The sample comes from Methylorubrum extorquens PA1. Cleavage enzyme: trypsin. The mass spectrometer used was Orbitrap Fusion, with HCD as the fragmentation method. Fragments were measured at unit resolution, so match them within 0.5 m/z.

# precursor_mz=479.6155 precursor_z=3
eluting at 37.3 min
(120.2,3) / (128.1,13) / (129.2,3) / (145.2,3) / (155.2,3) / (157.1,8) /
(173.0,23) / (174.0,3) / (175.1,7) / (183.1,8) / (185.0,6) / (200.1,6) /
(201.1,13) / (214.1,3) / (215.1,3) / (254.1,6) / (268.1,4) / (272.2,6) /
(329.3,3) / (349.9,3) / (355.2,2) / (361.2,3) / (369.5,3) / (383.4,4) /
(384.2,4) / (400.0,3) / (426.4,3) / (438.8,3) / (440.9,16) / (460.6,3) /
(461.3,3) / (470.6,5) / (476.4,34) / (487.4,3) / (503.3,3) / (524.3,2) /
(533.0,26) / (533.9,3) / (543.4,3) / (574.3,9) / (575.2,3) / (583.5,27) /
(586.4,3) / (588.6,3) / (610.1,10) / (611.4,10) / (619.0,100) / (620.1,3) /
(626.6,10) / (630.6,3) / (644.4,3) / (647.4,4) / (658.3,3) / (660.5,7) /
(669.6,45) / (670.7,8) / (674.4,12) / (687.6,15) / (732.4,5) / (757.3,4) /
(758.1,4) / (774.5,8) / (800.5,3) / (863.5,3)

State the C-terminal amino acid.
R (arginine).

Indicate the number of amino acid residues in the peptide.
The peptide has 14 residues.

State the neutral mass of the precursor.
Subtract 1.00728 from the m/z and multiply the result by 3: 1435.825 Da.

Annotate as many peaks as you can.
  157.1 y1-H2O
  175.1 y1
  183.1 b2-H2O
  201.1 b2
  215.1 y2-NH3
  254.1 b3-H2O
  272.2 b3
  355.2 b4-H2O
  384.2 y7++
  440.9 y8++
  476.4 y9++
  533.0 y10++
  574.3 y11-H2O++
  583.5 y11++
  610.1 y12-H2O++
  611.4 y6
  619.0 y12++
  669.6 y13++

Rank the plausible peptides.
VTATLALRPNPAGR
Probability: 0.99
Also possible: none in contention

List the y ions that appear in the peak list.
y1, y6, y7, y8, y9, y10, y11, y12 and y13.

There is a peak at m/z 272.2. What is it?
Ion: b3. m/z: 272.2. Corresponds to the first 3 residues (VTA), charge 1+.

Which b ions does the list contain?
b2 and b3.

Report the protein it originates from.
Aminopeptidase N (pepN, A0AAX3WIH5), residues 37 to 50; it is shared, with other genes numbering 1.